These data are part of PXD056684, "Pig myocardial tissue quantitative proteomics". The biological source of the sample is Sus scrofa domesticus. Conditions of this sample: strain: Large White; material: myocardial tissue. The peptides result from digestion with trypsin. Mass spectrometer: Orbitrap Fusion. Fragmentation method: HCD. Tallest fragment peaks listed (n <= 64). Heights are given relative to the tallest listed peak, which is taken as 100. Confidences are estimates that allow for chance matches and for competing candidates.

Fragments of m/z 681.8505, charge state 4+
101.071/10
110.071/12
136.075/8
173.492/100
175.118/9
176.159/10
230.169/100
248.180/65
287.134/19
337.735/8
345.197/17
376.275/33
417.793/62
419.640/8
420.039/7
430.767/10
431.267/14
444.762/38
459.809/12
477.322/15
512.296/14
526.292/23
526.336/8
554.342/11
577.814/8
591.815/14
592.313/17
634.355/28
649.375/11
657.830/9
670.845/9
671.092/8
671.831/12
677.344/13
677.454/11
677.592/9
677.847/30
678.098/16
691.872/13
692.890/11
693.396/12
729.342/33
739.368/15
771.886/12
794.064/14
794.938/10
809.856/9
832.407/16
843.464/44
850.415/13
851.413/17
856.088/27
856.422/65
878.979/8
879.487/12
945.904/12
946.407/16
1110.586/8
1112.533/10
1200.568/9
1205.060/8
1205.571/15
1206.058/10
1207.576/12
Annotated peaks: 376.275 y1+; 477.322 y2+; 417.793 y3++; 554.342 y6++; 634.355 y7++; 691.872 y8++; 771.886 y9++; 794.064 y14+++; 345.197 b1+; 444.762 b4++; 526.292 b5++; 591.815 b6++; 671.831 b7++; 729.342 b8++; 945.904 b12++; 677.344 parent-H2O++++; 677.592 parent-NH3++++; 136.075 imm Y; 230.169 intact tag; 592.313 b6++ isotope; 946.407 b12++ isotope
Sequence: (tmt)-DK(tmt)GEYMC(cam)DC(cam)GTDK(tmt)TK(tmt) - 0.99
Modified residues: a TMT 6/10/11-plex tag on the N-terminus, a TMT 6/10/11-plex tag on K2, carbamidomethylation on C7, carbamidomethylation on C9, a TMT 6/10/11-plex tag on K13 and a TMT 6/10/11-plex tag on K15
Elemental formula: C103[13C]16H194N24[15N]4O37S3
Calculated monoisotopic mass: 2723.3740 Da
Error: -0.4 ppm
Share of listed intensity explained: 40%
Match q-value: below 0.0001
Precursor neutral mass: 2723.373 Da